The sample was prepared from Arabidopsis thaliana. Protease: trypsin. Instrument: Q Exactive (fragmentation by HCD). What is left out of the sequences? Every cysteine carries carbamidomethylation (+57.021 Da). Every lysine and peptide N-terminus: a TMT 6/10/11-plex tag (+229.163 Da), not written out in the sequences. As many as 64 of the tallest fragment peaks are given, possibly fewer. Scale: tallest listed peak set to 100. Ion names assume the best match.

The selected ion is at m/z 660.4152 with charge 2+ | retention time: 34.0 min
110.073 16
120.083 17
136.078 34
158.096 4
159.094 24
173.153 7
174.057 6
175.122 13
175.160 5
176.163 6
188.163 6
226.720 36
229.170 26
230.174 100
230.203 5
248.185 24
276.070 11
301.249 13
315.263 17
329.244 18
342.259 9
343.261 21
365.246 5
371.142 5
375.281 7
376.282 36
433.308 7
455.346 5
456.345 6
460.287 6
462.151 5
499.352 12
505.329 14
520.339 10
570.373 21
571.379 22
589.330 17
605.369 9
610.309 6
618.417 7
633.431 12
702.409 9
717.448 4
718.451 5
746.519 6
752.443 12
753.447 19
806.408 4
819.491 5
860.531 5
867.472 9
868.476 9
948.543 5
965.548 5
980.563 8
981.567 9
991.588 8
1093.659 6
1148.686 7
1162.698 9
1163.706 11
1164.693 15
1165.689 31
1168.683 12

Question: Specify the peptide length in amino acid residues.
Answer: 7 residues.

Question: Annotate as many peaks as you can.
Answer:
- cleaved tag, 230.174
- y1, 376.282
- b1, 329.244
- b3, 589.330
- y2, 505.329
- a1, 301.249
- b4, 702.409
- y6, 991.588
- y3, 618.417
- b2, 460.287

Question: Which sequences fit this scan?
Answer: VMEILEK - 99%

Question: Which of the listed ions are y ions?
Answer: y1, y2, y3 and y6.

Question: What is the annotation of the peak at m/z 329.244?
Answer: The m/z 329.244 peak is b1, meaning the first residue (V), charge 1+.

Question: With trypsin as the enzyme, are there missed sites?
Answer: The peptide contains none.

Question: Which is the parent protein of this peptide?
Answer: Pentatricopeptide repeat-containing protein At3g04760, chloroplastic (At3g04760, Q9SR00), residues 146 to 152; number of other genes with the same peptide: 1.